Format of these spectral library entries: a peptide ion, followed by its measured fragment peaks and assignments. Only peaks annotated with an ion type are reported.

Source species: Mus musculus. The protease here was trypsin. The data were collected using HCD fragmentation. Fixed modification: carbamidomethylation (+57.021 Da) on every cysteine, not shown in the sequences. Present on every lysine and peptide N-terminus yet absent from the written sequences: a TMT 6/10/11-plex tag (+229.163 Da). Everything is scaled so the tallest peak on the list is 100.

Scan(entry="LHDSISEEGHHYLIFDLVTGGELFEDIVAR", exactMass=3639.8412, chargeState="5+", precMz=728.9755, peakList=[(120.081, 100, "imm. F"), (708.348, 83, "b16(3+)"), (849.443, 80, "y7"), (1062.017, 75, "b16(2+)"), (874.429, 61, "b13(2+)"), (702.376, 56, "y6"), (817.887, 48, "b12(2+)"), (458.307, 43, "y4"), (573.334, 37, "y5"), (736.357, 37, "b11(2+)"), (962.526, 31, "y8"), (583.288, 31, "b13(3+)"), (110.071, 31, "imm. H"), (930.970, 30, "b14(2+)"), (175.118, 29, "y1"), (545.595, 29, "b12(3+)"), (102.055, 29, "imm. E"), (136.075, 27, "imm. Y"), (341.688, 26, "b4(2+)"), (216.097, 22, "internal TGG"), (1306.657, 20, "y12"), (246.155, 20, "y2"), (159.076, 20, "internal TG"), (345.223, 19, "y3"), (187.071, 19, "internal EG"), (1205.608, 16, "y11"), (1118.558, 16, "b17(2+)"), (244.092, 15, "internal GGE"), (620.983, 14, "b14(3+)"), (667.826, 14, "b10(2+)"), (345.139, 13, "internal TGGE"), (201.122, 13, "internal SI"), (491.241, 13, "b11(3+)"), (595.339, 12, "b3"), (392.144, 11, "internal FED"), (233.164, 10, "internal IF-CO"), (263.102, 10, "internal FD"), (115.050, 9, "internal GG"), (230.170, 9, "whole tag"), (298.173, 9, "b3(2+)"), (376.185, 9, "internal IFD"), (229.118, 9, "internal DL"), (1148.586, 8, "y10"), (653.831, 8, "y12(2+)"), (332.682, 8, "b4-H2O(2+)"), (1334.648, 8, "b10"), (249.122, 8, "internal FE-CO"), (277.118, 8, "internal FE"), (682.372, 7, "b4"), (261.158, 7, "internal IF"), (865.421, 7, "b13-H2O(2+)"), (389.226, 7, "b5-H2O(2+)"), (746.043, 6, "b17(3+)"), (1004.505, 6, "b15(2+)"), (808.877, 5, "b12-H2O(2+)"), (229.129, 5, "y2-NH3"), (300.154, 5, "internal GEL"), (158.092, 5, "y1-NH3"), (141.065, 5, "internal TG-H2O"), (1011.522, 5, "b7"), (1091.559, 5, "y9"), (480.311, 5, "b2"), (343.253, 5, "b1"), (183.112, 5, "internal SI-H2O"), (505.226, 5, "internal LFED"), (497.264, 4, "b7-H2O(2+)"), (795.451, 4, "b5")])
Confidence: confident, 99%